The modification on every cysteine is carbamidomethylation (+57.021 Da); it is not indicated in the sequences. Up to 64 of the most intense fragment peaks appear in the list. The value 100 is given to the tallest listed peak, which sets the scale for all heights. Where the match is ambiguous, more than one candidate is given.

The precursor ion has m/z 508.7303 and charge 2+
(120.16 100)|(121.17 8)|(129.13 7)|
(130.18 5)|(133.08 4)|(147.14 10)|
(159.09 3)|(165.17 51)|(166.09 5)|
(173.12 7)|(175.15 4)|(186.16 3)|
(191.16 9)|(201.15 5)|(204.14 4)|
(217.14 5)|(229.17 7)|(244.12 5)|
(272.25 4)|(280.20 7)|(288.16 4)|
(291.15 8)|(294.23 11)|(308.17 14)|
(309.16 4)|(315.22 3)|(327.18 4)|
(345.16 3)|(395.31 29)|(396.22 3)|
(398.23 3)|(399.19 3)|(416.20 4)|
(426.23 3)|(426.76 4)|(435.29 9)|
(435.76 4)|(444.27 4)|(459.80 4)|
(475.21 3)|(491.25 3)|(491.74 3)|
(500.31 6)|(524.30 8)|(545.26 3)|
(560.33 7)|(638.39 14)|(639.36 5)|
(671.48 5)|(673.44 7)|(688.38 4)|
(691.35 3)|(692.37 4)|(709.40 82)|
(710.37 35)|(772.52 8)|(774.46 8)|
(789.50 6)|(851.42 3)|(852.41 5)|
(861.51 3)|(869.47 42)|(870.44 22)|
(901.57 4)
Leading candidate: FCANETFK
Match probability: 99%
Alternative assignments: none in contention
Modifications: only the fixed ones
Calculated mass: 1015.4433 Da
Bonds covered: 7 of 7
Protein: Secreted periplasmic Zn-dependent protease (Nmar_1638, A9A1L9)
Location: 65-72
Neutral mass: 1015.446 Da
Stretches of unproven order: none
Labelled peaks:
(120.16 100) ?|(121.17 8) ?|(129.13 7) y1-H2O|
(130.18 5) ?|(133.08 4) ?|(147.14 10) y1|
(159.09 3) ?|(165.17 51) ?|(166.09 5) ?|
(173.12 7) ?|(175.15 4) ?|(186.16 3) ?|
(191.16 9) ?|(201.15 5) ?|(204.14 4) ?|
(217.14 5) ?|(229.17 7) ?|(244.12 5) ?|
(272.25 4) ?|(280.20 7) a2|(288.16 4) ?|
(291.15 8) b2-NH3|(294.23 11) y2|(308.17 14) b2|
(309.16 4) ?|(315.22 3) ?|(327.18 4) ?|
(345.16 3) ?|(395.31 29) y3|(396.22 3) y3+i|
(398.23 3) ?|(399.19 3) ?|(416.20 4) ?|
(426.23 3) ?|(426.76 4) ?|(435.29 9) y7(2+)|
(435.76 4) ?|(444.27 4) ?|(459.80 4) ?|
(475.21 3) b4-H2O|(491.25 3) ?|(491.74 3) ?|
(500.31 6) ?|(524.30 8) y4|(545.26 3) ?|
(560.33 7) ?|(638.39 14) y5|(639.36 5) y5+i|
(671.48 5) ?|(673.44 7) ?|(688.38 4) ?|
(691.35 3) y6-H2O|(692.37 4) y6-NH3|(709.40 82) y6|
(710.37 35) y6+i|(772.52 8) ?|(774.46 8) ?|
(789.50 6) ?|(851.42 3) y7-H2O|(852.41 5) ?|
(861.51 3) ?|(869.47 42) y7|(870.44 22) b7|
(901.57 4) ?

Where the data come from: Species sampled: Nitrosopumilus maritimus SCM1. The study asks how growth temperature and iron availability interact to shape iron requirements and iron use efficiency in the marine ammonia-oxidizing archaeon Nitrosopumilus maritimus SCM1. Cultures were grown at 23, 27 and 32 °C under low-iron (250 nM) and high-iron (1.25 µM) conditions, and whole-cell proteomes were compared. Sample conditions: strain: SCM1; material: whole cells; medium: trace metal clean medium with 1 mM ammonia. For digestion, trypsin was used. MS/MS acquired on Orbitrap Fusion. The fragment scans are low resolution (about ±0.5 m/z).